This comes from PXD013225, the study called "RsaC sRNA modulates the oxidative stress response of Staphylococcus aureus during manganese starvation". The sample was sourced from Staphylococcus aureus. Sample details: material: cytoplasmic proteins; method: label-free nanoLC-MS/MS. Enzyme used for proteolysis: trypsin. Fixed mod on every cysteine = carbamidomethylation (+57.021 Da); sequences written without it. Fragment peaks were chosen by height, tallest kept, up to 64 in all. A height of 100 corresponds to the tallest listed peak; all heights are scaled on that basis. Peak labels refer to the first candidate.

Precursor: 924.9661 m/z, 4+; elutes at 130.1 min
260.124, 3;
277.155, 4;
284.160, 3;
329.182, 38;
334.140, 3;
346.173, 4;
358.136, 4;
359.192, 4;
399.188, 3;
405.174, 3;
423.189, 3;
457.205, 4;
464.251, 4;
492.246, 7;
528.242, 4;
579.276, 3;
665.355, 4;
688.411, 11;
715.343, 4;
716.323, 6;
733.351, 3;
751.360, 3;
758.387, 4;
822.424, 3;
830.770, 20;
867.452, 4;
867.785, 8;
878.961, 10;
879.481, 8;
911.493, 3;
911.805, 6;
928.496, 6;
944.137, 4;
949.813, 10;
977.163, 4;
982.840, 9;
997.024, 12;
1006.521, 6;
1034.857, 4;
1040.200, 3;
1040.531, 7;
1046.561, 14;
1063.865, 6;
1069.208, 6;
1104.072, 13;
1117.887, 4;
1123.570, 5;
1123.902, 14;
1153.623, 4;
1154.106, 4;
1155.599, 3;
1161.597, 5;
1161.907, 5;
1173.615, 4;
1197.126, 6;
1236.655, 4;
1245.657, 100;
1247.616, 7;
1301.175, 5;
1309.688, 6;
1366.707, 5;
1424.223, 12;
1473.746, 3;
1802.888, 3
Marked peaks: 688.411 (y6), 1173.615 (y11), 665.355 (y12²⁺ +R), 758.387 (y14²⁺ +GE), 822.424 (y15²⁺ +Q), 878.961 (y16²⁺ +L), 928.496 (y17²⁺ +V), 997.024 (y18²⁺ +H), 1046.561 (y19²⁺ +V), 1104.072 (y20²⁺ +D), 1153.623 (y21²⁺ +V), 1197.126 (y22²⁺ +S), 1245.657 (y23²⁺ +P), 830.770 (y23³⁺), 1309.688 (y24²⁺ +Q), 1366.707 (y25²⁺ +N), 1424.223 (y26²⁺ +D), 949.813 (y26³⁺), 1473.746 (y27²⁺ +V), 982.840 (y27³⁺), 1006.521 (y28³⁺ +A), 1040.200 (y29³⁺ +T), 1069.208 (y30³⁺ +S), 1123.570 (y31³⁺ +Y), 329.182 (b3 +SQI), 492.246 (b4 +Y), 579.276 (b5 +S), 751.360 (b7 +TA), 464.251 (y9-H2O²⁺), 1155.599 (y11-H2O), 1236.655 (y23-H2O²⁺), 1301.175 (y24-NH3²⁺), 733.351 (b7-H2O), 260.124 (STA internal), 277.155 (IY internal), 284.160 (PSV internal), 358.136 (DNQ internal), 359.192 (STAV internal), 399.188 (PSVD internal), 423.189 (YSTA internal), 457.205 (VDNQ internal), 1040.531 (y29³⁺ 13C), 1123.902 (y31³⁺ 13C)
Assignment: SQIYSTAVDNQPSVDVHVLQGERPMAADNKTLGR
How sure: 0.99
Next best: none found
PTMs: none | Precursor mass error: +0.7 ppm | Bond coverage: 21 of 33 | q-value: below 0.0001 | From protein: Chaperone protein DnaK (dnaK, P45554) | Residues: 393-426 | Species: Staphylococcus aureus | Measured neutral mass: 3695.835 Da | Residues whose order the peaks leave open: S1-I3, G21-E22, P24-D28, N29-R34